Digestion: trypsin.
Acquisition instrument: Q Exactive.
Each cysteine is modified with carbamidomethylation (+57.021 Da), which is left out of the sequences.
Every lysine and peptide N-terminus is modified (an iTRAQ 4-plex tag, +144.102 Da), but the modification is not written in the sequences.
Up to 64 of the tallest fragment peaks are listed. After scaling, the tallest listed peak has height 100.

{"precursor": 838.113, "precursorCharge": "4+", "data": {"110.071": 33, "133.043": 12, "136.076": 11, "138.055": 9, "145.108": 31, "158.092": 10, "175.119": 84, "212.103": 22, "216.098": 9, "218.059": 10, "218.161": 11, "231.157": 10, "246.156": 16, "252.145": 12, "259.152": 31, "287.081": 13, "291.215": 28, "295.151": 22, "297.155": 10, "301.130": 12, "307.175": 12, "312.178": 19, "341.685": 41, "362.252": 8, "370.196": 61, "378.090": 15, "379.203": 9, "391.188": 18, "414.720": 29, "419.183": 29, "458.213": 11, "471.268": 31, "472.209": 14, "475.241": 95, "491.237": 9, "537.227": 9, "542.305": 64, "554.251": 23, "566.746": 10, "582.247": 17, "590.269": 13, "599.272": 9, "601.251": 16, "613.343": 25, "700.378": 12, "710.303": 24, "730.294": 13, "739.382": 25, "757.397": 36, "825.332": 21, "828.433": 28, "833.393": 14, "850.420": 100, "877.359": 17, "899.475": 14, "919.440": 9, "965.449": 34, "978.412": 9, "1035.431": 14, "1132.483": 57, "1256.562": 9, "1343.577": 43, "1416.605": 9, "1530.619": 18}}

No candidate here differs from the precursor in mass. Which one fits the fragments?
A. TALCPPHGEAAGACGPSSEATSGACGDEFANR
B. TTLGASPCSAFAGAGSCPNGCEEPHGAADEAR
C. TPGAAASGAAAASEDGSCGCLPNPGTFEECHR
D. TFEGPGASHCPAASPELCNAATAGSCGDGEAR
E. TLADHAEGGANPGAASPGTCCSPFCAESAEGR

Answer: C

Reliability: 0.99
Assigned peaks: 110.071 H immonium; 133.043 C(cam) immonium; 145.108 tag ion; 158.092 y1-NH3; 175.119 y1; 212.103 int PN; 216.098 int ASG; 218.059 int CG; 218.161 a1; 246.156 b1; 295.151 y2-NH3; 297.155 int PGAA; 301.130 y4++; 312.178 y2; 378.090 int CGC; 471.268 b4; 472.209 y3; 542.305 b5; 566.746 y9++; 601.251 y4; 613.343 b6; 700.378 b7; 730.294 y5; 739.382 b8-H2O; 757.397 b8; 828.433 b9; 877.359 y6; 899.475 b10; 978.412 y7; 1035.431 y8; 1132.483 y9; 1343.577 y11